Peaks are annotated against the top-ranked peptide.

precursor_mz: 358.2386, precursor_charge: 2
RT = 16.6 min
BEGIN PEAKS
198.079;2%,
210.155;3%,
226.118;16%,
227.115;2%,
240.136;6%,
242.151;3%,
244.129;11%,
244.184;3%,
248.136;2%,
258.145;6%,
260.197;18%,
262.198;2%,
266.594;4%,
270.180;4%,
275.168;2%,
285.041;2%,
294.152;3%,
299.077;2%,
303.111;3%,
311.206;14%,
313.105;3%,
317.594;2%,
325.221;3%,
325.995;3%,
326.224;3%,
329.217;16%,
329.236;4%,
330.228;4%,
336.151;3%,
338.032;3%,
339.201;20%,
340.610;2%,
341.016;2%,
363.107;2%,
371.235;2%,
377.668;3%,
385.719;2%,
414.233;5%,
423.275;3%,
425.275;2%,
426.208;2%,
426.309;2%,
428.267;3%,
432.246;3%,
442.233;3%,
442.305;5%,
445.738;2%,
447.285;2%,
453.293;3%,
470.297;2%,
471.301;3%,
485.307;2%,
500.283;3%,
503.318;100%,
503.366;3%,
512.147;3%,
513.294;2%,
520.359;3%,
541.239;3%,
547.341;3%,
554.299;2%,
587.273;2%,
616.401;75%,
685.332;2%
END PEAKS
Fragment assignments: 260.197 = y2 | 503.318 = y5 | 616.401 = y6 | 270.180 = b3 | 485.307 = y5-H2O | 339.201 = b4-H2O | 226.118 = internal GSV-H2O | 240.136 = internal IGS-H2O | 244.129 = internal GSV | 258.145 = internal IGS
Leading candidate: VIGSVIK
Estimated probability: 0.95
Modifications: none
Molecular formula: C33H62N8O9
Precursor mass error: -1.9 ppm
Bonds covered: 4 of 6
Observed mass: 714.463 Da

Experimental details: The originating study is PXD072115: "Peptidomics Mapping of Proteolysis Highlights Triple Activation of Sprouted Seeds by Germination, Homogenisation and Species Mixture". Recorded on timsTOF Pro.